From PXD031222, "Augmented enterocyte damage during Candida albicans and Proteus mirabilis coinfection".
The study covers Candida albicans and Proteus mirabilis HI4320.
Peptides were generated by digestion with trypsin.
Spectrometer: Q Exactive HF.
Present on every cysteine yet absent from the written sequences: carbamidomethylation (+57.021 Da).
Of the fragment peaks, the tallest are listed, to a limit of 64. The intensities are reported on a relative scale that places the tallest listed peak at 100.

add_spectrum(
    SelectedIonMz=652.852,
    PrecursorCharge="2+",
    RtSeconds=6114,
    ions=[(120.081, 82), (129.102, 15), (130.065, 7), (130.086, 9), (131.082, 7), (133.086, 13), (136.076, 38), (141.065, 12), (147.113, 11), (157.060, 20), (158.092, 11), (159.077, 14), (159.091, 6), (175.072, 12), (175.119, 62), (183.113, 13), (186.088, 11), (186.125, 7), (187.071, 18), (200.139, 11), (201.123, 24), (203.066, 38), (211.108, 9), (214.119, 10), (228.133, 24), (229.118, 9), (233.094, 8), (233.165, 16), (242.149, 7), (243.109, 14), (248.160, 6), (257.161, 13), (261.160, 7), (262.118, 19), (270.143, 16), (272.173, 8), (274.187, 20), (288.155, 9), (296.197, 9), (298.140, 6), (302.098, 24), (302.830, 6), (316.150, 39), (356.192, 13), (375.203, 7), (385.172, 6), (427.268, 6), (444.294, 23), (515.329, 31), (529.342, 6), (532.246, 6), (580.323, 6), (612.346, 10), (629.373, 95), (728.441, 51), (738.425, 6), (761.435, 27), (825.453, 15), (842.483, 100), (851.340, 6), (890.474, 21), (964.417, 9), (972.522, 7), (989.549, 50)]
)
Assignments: 175.119 y1, 274.187 y2, 444.294 y4, 515.329 y5, 629.373 y6, 728.441 y7, 842.483 y8, 989.549 y9, 203.066 b2, 316.150 b3, 158.092 y1-NH3, 257.161 y2-NH3, 427.268 y4-NH3, 612.346 y6-NH3, 825.453 y8-NH3, 972.522 y9-NH3, 298.140 b3-H2O, 175.072 a2, 288.155 a3, 186.088 internal NA, 186.125 internal NV-CO, 201.123 internal DL-CO, 214.119 internal NV, 229.118 internal DL, 233.165 internal LF-CO, 242.149 internal AGI, 243.109 internal NAG, 261.160 internal LF, 262.118 internal FN, 356.192 internal NAGI, 375.203 internal LFN, 120.081 immonium F
Proposed peptide: SDLFNVNAGIVR [99%]
Modifications: none
Backbone bonds with an ion: 9 of 11
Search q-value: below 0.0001
Protein: Malate dehydrogenase (mdh, B4F2A1)